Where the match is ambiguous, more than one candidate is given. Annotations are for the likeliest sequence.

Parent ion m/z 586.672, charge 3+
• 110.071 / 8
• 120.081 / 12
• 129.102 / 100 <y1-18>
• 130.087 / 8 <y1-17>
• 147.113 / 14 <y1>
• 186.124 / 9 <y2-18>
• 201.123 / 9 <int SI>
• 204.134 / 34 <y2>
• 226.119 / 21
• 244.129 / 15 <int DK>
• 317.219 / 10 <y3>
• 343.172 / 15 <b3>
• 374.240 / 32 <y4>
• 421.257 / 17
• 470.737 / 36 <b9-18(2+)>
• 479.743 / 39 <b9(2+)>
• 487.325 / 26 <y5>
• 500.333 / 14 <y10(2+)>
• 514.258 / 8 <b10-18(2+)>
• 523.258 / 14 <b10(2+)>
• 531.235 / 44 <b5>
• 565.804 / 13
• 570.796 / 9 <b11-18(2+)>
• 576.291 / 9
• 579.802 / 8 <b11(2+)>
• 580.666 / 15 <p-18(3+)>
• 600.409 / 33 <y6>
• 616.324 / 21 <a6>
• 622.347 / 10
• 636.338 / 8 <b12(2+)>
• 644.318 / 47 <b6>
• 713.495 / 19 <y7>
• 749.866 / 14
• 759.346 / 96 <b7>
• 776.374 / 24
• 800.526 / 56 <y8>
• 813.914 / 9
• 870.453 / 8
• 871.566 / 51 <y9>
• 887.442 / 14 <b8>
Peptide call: RADGMLDKASILLGLGK [high]
Mods: none | Elemental formula: C76H136N22O23S | Calculated monoisotopic mass: 1756.9869 Da | Intensity explained: 85% | Bond coverage: 13 of 16 | Protein: Tetratricopeptide TPR_2 repeat protein (Amuc_1240, B2URI0) | Position in protein: 674-690 | Protein's organism: Akkermansia muciniphila | Residues the ladder does not order: R1-D3, G4-M5

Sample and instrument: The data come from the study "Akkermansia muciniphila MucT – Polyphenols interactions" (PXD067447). organism=Akkermansia muciniphila ATCC BAA-835. Recorded for this sample: strain: MucT (ATCC BAA-835); material: cells; medium: basal medium; treatment: vehicle control; time: 21 h. Proteolytic enzyme: trypsin. Spectra from Orbitrap Exploris 480, fragmentation method HCD.